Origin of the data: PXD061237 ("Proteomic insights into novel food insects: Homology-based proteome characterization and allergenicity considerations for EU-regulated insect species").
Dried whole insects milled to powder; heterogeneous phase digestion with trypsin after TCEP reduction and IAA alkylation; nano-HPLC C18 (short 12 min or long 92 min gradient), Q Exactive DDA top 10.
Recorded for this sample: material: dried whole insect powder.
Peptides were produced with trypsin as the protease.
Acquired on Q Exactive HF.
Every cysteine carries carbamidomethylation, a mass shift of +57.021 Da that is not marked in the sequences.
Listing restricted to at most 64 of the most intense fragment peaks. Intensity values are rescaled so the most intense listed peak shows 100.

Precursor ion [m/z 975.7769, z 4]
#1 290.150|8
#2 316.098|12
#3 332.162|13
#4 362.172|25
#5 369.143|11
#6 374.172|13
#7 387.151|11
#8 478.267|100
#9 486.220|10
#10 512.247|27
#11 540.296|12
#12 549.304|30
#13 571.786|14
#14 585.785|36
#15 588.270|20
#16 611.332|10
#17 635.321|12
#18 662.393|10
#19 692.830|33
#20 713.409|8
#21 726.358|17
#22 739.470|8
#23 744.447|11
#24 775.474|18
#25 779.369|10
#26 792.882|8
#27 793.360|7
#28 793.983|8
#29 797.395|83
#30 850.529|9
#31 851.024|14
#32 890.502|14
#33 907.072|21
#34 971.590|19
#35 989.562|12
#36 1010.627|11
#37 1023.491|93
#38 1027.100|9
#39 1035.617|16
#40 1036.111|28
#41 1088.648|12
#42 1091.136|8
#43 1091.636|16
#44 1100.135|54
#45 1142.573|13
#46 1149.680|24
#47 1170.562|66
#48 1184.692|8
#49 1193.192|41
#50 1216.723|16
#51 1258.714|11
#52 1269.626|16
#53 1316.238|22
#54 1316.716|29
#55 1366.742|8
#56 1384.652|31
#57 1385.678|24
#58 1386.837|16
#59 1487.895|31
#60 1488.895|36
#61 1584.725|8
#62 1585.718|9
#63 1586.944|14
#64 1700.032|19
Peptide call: FAAIHADAPEFVDMSVEQEILVTGIKVVDLLAPYAK
Confidence: very high, 99%
Other possibilities: none found
PTMs: none
Formula: C180H283N41O53S
Calculated mass: 3899.0431 Da
Precursor error: +9.1 ppm
Intensity explained: 90%
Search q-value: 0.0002
Protein: ATP synthase subunit beta (A0A1P9FG40)
Observed mass: 3899.078 Da
Identified fragments: 290.150 -> b3, 332.162 -> internal APY, 362.172 -> internal FVD, 369.143 -> internal EQE-18, 374.172 -> internal PEF, 387.151 -> internal EQE, 478.267 -> y4, 486.220 -> internal VEQE, 512.247 -> b10^2, 540.296 -> b5, 549.304 -> y5, 585.785 -> b11^2, 588.270 -> internal PEFVD, 611.332 -> b6, 635.321 -> b12^2, 662.393 -> y6, 692.830 -> b13^2, 726.358 -> b7, 744.447 -> y14^2, 775.474 -> y7, 793.983 -> y15^2, 797.395 -> b8, 850.529 -> y16^2, 851.024 -> y16^2 M+1, 890.502 -> y8, 907.072 -> y17^2, 971.590 -> y18^2, 989.562 -> y9, 1023.491 -> b10, 1027.100 -> y19-17^2, 1035.617 -> y19^2, 1036.111 -> y19^2 M+1, 1088.648 -> y10, 1091.136 -> y20-18^2, 1091.636 -> y20-17^2, 1100.135 -> y20^2, 1142.573 -> a11, 1149.680 -> y21^2, 1170.562 -> b11, 1184.692 -> y22-17^2, 1193.192 -> y22^2, 1216.723 -> y11, 1258.714 -> y23^2, 1269.626 -> b12, 1316.238 -> y24^2, 1384.652 -> b13, 1386.837 -> y13, 1487.895 -> y14, 1488.895 -> y14 M+1, 1584.725 -> b15-18, 1585.718 -> b15-18 M+1, 1586.944 -> y15, 1700.032 -> y16